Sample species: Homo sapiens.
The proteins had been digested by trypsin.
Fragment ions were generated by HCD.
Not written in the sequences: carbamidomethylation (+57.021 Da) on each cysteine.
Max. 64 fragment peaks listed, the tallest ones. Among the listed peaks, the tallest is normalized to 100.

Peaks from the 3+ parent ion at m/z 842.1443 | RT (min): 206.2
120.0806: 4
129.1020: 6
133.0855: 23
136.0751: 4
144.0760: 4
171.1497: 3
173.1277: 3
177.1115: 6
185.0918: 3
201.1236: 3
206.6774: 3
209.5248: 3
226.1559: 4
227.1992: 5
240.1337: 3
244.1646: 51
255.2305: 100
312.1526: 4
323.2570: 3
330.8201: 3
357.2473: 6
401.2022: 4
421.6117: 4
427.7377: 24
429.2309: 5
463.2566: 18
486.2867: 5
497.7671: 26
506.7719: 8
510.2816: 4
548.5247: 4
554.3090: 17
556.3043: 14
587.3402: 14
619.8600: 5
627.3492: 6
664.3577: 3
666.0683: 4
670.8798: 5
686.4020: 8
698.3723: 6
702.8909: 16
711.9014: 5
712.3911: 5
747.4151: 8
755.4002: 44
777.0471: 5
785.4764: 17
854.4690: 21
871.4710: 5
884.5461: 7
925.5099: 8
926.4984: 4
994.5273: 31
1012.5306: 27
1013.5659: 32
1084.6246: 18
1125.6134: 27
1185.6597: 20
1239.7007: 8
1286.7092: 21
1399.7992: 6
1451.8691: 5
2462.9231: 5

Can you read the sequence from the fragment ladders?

Precursor m/z 842.1443 at 3+ works out to 2523.411 Da neutral mass.

With water plus a proton (19.018) as the starting point, the y ladder from the C-terminus reads:
y2 244.1646: +225.1468 = a gap that fits K + P (order open)
y3 357.2473: +113.0827 = L/I
y4 486.2867: +129.0394 = E
y5 587.3402: +101.0535 = T
y6 686.4020: +99.0618 = V
y7 785.4764: +99.0744 = V
y8 884.5461: +99.0697 = V
y10 1084.6246: +200.0785 = a gap that fits A + E (order open)
y11 1185.6597: +101.0351 = T
y12 1286.7092: +101.0495 = T
y13 1399.7992: +113.0900 = L/I
MH+ minus the last y ion: 1124.62 = residues left unassigned

The b series is read from the N-terminus and starts from a proton (1.007):
b? 556.3043: +555.2970 = residues left unassigned
b? 698.3723: +142.0680 = a gap consistent with A + A
b? 755.4002: +57.0279 = G
b? 854.4690: +99.0688 = V
b? 925.5099: +71.0409 = A
b? 1012.5306: +87.0207 = S
b? 1125.6134: +113.0828 = L/I

What the steps support is [555.2970][142.0680]GVASLLTT[200.0785]VVVTEL[225.1468]; they leave the rest open. I and L are not distinguished.

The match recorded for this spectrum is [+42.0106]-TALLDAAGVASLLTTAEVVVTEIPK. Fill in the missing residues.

555.2970: [+42.0106]-TALLD, 555.290 by calculation
142.0680: AA, 142.074 by calculation
200.0785: AE, 200.080 by calculation
225.1468: PK, 225.148 by calculation
Peptide mass: 2523.405 Da (calculated).

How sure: 0.90
Peak labels: y2 = 244.1646, y3 = 357.2473, y4 = 486.2867, y5 = 587.3402, y6 = 686.4020, y7 = 785.4764, y8 = 884.5461, y10 = 1084.6246, y11 = 1185.6597, y12 = 1286.7092, y13 = 1399.7992, b5 = 556.3043, b7 = 698.3723, b8 = 755.4002, b9 = 854.4690, b10 = 925.5099, b11 = 1012.5306, b12 = 1125.6134, y1-H2O = 129.1020, y2-H2O = 226.1559, b11-H2O = 994.5273, int(SL-CO) = 173.1277, int(SL) = 201.1236, int(TAEV) = 401.2022, int(VVTE) = 429.2309